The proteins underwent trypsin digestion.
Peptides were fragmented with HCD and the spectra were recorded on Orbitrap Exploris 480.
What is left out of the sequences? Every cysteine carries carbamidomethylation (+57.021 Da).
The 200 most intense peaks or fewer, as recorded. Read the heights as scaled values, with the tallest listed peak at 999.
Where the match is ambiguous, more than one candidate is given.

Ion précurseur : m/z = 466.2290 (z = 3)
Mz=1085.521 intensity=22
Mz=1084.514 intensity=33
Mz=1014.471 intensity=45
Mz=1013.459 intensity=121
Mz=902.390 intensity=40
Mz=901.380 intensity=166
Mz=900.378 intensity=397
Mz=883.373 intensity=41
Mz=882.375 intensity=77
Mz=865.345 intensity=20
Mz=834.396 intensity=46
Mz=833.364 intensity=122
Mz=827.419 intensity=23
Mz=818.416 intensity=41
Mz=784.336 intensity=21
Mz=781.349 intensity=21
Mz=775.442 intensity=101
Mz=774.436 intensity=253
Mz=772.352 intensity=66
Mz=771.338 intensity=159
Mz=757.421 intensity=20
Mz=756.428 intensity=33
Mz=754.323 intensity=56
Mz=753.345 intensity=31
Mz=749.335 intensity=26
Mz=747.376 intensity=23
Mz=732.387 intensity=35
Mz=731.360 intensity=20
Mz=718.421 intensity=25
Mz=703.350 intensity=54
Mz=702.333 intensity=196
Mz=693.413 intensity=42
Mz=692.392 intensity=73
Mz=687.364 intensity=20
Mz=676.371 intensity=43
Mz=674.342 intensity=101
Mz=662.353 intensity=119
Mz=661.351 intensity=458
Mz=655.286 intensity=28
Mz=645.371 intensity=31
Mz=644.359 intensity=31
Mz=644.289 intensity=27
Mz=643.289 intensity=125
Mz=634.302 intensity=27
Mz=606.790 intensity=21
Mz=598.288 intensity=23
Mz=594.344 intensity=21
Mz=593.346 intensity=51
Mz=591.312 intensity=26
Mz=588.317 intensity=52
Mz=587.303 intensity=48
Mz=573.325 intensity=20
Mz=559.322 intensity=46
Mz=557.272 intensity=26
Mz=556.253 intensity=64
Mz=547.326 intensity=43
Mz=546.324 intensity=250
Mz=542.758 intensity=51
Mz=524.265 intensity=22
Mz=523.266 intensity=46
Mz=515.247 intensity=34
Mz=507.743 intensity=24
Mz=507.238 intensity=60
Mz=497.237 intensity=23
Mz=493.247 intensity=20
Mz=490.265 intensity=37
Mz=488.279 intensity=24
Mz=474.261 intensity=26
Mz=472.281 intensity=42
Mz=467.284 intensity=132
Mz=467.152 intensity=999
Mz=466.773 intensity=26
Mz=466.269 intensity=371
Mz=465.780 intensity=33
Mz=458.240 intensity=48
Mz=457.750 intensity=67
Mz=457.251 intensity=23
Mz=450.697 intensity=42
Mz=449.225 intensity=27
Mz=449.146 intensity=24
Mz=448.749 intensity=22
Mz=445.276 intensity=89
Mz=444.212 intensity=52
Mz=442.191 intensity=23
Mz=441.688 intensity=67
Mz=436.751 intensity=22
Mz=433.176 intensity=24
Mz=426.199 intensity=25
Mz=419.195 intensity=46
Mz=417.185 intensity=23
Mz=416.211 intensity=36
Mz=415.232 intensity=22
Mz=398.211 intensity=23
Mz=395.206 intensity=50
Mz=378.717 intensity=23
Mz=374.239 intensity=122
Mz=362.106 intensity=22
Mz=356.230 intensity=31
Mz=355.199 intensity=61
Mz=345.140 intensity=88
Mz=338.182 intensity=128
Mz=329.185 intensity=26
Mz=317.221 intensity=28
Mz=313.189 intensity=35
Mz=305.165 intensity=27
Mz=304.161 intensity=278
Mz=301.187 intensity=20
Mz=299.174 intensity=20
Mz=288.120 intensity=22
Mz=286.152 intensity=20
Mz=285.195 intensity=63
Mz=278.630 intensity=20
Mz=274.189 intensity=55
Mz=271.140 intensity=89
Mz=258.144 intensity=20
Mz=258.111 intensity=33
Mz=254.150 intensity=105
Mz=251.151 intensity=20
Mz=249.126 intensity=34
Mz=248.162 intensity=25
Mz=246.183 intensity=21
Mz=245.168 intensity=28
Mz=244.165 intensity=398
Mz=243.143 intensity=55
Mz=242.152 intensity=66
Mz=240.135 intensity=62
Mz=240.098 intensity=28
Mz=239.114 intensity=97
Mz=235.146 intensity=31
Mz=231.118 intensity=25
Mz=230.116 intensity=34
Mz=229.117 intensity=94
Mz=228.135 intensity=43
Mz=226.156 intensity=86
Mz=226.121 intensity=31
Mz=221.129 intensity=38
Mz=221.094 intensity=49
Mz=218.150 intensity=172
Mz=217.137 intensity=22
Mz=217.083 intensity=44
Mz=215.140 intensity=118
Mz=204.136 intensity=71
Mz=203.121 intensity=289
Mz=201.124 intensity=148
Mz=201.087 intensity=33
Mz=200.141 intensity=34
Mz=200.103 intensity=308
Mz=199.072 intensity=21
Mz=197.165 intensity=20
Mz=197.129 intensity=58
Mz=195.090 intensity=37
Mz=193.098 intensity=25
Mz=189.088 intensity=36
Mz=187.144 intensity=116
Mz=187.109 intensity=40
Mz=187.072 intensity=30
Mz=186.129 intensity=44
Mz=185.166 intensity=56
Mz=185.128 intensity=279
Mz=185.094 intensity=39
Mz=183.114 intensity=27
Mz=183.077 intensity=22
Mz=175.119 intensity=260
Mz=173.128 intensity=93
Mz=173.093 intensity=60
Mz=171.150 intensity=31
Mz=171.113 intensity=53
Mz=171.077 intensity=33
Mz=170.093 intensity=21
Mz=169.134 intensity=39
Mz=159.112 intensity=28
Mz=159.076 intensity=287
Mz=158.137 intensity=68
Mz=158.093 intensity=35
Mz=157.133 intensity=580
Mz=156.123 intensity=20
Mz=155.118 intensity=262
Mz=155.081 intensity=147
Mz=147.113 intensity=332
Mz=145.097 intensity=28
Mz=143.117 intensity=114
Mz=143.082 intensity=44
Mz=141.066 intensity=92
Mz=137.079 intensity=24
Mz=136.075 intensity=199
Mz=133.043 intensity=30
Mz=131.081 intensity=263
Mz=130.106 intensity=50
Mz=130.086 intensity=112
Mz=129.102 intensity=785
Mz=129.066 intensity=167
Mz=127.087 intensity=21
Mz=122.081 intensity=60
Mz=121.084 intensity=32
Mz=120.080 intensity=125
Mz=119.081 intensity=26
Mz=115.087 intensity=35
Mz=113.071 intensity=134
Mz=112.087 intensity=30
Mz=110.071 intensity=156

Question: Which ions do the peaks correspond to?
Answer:
| m/z | ion |
|---|---|
| 175.119 | y1 +R |
| 304.161 | y2 +E |
| 419.195 | y3 +D |
| 556.253 | y4 +H |
| 278.630 | y4^2 |
| 643.289 | y5 +S |
| 771.338 | y6 +Q |
| 900.378 | y7 +E |
| 450.697 | y7^2 |
| 1013.459 | y8 +I |
| 507.238 | y8^2 |
| 1084.514 | y9 +A |
| 542.758 | y9^2 |
| 606.790 | y11^2 +GA |
| 185.128 | b2 +LA |
| 242.152 | b3 +G |
| 313.189 | b4 +A |
| 158.093 | y1-17 |
| 286.152 | y2-18 |
| 753.345 | y6-18 |
| 754.323 | y6-17 |
| 882.375 | y7-18 |
| 441.688 | y7-18^2 |
| 157.133 | a2 |
| 285.195 | a4 |
| 200.103 | internal AGA |
| 271.140 | internal AGAA |
| 345.140 | internal EQS |
| 110.071 | Imm-H |
| 112.087 | Imm-R-17 |
| 158.137 | a2 M+1 |
| 305.165 | y2 M+1 |
| 442.191 | y7-18^2 M+1 |
| 507.743 | y8^2 M+1 |
| 644.289 | y5 M+1 |
| 883.373 | y7-18 M+1 |
| 901.380 | y7 M+1 |
| 902.390 | y7 M+2 |
| 1014.471 | y8 M+1 |
| 1085.521 | y9 M+1 |

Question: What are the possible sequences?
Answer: LAGAAIEQSHDER
Certainty: strong

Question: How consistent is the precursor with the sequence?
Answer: The m/z calculates to 466.2320, so the error is -6.5 ppm.

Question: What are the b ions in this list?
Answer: b2, b3 and b4.